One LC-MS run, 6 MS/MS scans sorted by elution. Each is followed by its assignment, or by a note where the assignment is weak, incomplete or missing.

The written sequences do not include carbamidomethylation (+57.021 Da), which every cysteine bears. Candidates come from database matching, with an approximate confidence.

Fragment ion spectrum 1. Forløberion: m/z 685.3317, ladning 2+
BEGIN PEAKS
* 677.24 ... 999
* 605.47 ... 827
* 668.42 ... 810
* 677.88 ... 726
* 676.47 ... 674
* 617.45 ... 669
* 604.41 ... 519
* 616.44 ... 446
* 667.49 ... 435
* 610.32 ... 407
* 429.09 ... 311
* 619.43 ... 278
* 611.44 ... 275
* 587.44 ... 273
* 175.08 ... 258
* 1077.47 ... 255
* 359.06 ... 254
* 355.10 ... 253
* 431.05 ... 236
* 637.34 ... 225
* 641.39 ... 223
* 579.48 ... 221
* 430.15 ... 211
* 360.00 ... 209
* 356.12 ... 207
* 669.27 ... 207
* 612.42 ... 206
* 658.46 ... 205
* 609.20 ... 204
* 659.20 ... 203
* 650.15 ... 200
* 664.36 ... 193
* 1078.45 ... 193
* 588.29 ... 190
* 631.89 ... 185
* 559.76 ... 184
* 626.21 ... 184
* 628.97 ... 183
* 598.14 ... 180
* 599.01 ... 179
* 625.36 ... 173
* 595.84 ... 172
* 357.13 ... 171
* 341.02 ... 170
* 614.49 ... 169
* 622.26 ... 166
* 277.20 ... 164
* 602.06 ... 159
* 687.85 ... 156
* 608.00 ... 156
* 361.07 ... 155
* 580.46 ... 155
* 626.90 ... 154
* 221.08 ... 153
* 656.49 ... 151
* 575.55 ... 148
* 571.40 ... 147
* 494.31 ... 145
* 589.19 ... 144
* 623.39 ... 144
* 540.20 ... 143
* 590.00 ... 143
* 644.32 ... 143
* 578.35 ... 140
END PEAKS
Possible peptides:
1. HRAETQEQQSR [0.50]
Neutral mass: 1368.649 Da
Labelled peaks: 175.08 = y1; 494.31 = b4; 277.20 = b2-NH3; 578.35 = b5-NH3; 676.47 = precursor-H2O 2+; 677.24 = precursor-NH3 2+

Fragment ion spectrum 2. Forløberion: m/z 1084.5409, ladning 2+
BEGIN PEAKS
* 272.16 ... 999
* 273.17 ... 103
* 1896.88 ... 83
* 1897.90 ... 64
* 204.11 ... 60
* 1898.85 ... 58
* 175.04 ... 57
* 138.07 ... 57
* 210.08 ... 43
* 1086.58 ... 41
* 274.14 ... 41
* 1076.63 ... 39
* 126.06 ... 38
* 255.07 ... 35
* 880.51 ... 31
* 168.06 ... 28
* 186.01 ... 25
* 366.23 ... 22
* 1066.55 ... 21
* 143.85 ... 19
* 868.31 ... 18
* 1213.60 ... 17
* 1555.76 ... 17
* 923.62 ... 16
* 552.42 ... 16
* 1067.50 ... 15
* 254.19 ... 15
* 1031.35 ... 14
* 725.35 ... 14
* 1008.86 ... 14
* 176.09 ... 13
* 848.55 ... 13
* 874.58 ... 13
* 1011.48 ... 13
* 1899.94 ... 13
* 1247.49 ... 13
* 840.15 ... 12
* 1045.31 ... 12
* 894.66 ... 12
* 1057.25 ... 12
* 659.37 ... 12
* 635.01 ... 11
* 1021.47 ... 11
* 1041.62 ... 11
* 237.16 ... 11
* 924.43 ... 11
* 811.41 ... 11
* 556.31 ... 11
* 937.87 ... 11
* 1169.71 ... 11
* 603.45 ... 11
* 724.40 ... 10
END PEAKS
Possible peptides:
1. VAMHLVCPSRYEAAVPDPR [0.90]
Modified residues: only the fixed ones
From protein: Beta-1,4-glucuronyltransferase 1 (B4GAT1, O43505)
Residues: 153-171
Taxon: Homo sapiens
Neutral mass: 2167.067 Da
Order not fixed by the main ion series: V1-E12, A13-D17
Labelled peaks: 175.04 = y1; 272.16 = y2; 725.35 = y7; 1896.88 = b17; 255.07 = y2-NH3; 880.51 = a8; 1897.90 = b17 isotope

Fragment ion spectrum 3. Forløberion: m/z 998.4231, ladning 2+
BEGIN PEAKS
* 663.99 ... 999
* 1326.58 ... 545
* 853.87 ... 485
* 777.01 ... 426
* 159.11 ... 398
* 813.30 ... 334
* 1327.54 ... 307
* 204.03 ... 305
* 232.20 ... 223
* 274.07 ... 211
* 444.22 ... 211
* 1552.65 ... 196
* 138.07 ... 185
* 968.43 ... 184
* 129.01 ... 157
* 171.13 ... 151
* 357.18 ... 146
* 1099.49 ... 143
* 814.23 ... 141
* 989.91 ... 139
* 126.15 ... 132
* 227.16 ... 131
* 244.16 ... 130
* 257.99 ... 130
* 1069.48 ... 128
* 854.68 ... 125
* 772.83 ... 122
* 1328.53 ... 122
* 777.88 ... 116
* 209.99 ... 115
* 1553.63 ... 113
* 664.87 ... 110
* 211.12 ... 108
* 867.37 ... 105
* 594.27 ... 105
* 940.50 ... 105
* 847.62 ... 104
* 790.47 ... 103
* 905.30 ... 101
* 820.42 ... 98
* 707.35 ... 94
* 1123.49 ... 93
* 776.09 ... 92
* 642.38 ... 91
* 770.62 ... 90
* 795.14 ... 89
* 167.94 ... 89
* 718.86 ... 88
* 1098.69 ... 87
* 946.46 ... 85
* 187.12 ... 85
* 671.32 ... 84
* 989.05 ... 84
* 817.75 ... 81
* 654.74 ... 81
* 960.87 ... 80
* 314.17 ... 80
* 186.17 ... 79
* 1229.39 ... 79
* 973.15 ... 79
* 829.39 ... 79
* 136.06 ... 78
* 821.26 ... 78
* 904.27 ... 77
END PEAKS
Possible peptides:
1. AVWSPEPCTTCLCSDGR [0.99]
Modified residues: only the fixed ones
From protein: Extracellular matrix protein 2 (ECM2, O94769)
Residues: 114-130
Taxon: Homo sapiens
Neutral mass: 1994.832 Da
Order not fixed by the main ion series: A1-V2, P5-E6, C13-D15, G16-R17
Labelled peaks: 232.20 = y2; 594.27 = y5; 707.35 = y6; 867.37 = y7; 968.43 = y8; 1069.48 = y9; 1229.39 = y10; 1326.58 = y11; 663.99 = y11 2+; 1552.65 = y13; 777.01 = y13 2+; 820.42 = y14 2+; 171.13 = b2; 357.18 = b3; 444.22 = b4; 904.27 = y15-H2O 2+; 642.38 = a6; 159.11 = W immonium; 1327.54 = y11 isotope; 1553.63 = y13 isotope

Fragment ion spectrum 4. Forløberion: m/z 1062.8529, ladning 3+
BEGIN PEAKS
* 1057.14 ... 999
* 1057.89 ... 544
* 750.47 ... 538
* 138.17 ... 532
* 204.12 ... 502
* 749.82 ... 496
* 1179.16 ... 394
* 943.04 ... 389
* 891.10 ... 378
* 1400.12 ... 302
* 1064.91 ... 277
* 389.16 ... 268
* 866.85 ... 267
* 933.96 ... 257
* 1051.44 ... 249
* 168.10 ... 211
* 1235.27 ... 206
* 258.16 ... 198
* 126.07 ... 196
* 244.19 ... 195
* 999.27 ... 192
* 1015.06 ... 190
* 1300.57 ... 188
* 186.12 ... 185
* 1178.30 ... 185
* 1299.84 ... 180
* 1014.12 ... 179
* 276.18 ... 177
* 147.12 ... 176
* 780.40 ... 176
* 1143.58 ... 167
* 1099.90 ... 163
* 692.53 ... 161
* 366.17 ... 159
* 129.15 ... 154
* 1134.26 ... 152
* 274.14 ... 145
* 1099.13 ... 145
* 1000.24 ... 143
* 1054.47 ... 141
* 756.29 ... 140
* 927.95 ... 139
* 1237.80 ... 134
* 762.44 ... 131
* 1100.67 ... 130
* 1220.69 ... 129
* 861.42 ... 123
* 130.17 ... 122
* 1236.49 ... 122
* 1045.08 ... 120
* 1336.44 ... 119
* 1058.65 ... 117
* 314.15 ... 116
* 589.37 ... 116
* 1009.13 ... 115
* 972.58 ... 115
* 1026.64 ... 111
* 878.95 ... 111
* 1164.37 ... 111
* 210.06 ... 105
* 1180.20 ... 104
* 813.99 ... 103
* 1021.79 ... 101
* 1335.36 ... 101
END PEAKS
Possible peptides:
1. KEEEGSANRRPEDQELESLSAIEAELEK [0.99]
Modified residues: none
From protein: Chromogranin-A (CHGA, P10645)
Residues: 419-446
Taxon: Homo sapiens
Neutral mass: 3185.537 Da
Order not fixed by the main ion series: K1-E2, G5-A7, N8-E12, E15-L19, S20-I22
Labelled peaks: 147.12 = y1; 276.18 = y2; 389.16 = y3; 589.37 = y5; 1336.44 = y24 2+; 258.16 = b2; 366.17 = b7 2+; 692.53 = b12 2+; 749.82 = b13 2+; 813.99 = b14 2+; 1099.90 = b19 2+; 1235.27 = b22 2+; 1299.84 = b23 2+; 1335.36 = b24 2+; 1400.12 = b25 2+; 129.15 = y1-H2O; 972.58 = y9-NH3; 1300.57 = y12-H2O; 1134.26 = b20-H2O 2+; 1057.14 = precursor-H2O 3+

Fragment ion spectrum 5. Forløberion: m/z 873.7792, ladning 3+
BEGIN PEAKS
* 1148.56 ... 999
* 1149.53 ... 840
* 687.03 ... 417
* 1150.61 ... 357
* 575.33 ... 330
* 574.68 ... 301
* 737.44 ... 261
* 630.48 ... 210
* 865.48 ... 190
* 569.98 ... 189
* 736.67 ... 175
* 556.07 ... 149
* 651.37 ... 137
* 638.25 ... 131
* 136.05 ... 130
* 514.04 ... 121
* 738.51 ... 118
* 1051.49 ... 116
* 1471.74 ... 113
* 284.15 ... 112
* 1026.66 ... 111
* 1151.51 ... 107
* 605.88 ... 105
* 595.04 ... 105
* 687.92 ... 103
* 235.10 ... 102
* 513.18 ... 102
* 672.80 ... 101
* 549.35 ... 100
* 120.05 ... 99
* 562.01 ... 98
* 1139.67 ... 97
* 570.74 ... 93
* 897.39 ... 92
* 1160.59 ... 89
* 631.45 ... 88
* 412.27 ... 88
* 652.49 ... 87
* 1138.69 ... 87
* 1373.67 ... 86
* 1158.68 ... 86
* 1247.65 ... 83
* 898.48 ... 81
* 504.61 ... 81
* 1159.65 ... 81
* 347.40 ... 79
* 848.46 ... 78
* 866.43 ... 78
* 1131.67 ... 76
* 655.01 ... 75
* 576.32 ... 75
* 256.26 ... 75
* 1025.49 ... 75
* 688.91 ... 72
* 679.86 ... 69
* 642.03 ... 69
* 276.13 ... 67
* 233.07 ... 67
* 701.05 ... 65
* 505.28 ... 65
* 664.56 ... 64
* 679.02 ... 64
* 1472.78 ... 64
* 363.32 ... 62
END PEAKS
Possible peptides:
1. RKAFCSFQIYAVPWQGTMTLSK [0.90]
Modified residues: only the fixed ones
From protein: Cystatin-C (CST3, P01034)
Residues: 119-140
Taxon: Homo sapiens
Neutral mass: 2618.316 Da
Order not fixed by the main ion series: R1-F7, Y10-A11, G16-T19, L20-K22
Labelled peaks: 347.40 = y3; 737.44 = y7; 865.48 = y8; 1051.49 = y9; 1148.56 = y10; 574.68 = y10 2+; 1247.65 = y11; 897.39 = b7; 1025.49 = b8; 513.18 = b8 2+; 1138.69 = b9; 569.98 = b9 2+; 687.03 = b11 2+; 1471.74 = b12; 736.67 = b12 2+; 848.46 = y8-NH3; 1131.67 = y10-NH3; 120.05 = F immonium; 136.05 = Y immonium; 738.51 = y7 isotope; 866.43 = y8 isotope; 1149.53 = y10 isotope; 1472.78 = b12 isotope

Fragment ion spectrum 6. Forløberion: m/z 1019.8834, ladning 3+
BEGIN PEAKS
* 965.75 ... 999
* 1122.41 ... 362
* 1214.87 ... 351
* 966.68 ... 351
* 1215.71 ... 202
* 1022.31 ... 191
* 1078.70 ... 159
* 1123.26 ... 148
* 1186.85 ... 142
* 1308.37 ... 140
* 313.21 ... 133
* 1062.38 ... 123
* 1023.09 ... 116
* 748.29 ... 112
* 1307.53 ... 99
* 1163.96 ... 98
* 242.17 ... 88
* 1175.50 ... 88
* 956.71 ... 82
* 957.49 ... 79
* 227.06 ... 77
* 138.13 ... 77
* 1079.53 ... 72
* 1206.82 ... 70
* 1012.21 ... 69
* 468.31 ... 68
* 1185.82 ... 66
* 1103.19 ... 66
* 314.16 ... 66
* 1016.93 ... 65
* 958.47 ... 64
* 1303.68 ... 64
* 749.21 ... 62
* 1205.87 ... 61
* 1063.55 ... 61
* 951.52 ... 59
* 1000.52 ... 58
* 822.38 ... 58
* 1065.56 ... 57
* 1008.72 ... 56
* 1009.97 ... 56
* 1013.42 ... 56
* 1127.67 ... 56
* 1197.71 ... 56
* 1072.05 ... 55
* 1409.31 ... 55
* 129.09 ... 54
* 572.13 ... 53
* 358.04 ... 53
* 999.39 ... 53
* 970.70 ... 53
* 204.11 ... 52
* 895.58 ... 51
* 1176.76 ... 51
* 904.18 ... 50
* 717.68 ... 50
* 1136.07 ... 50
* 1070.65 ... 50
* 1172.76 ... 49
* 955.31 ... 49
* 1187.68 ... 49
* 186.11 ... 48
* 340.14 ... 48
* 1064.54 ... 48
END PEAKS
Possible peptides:
1. LQAMWGQSLLPPVSTSFTTGGLRIPFPR [0.90]
Modified residues: none
From protein: Tenascin-X (TNXB, P22105)
Residues: 4001-4028
Taxon: Homo sapiens
Neutral mass: 3056.628 Da
Order not fixed by the main ion series: L1-Q2, W5-Q7, P11-R28
Labelled peaks: 965.75 = y18 2+; 1022.31 = y19 2+; 1078.70 = y20 2+; 1122.41 = y21 2+; 1307.53 = y24 2+; 242.17 = b2; 313.21 = b3; 956.71 = y18-H2O 2+; 1214.87 = y11 or y23 2+

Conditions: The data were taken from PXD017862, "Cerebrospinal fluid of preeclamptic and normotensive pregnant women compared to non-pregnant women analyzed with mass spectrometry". Origin (species): Homo sapiens. The sample: material: cerebrospinal fluid; clinical group: non-pregnant. The proteins had been digested by trypsin. Fragmentation by HCD; spectra measured on Orbitrap Fusion Lumos. Fragment masses are of low resolution, good to about 0.5 m/z.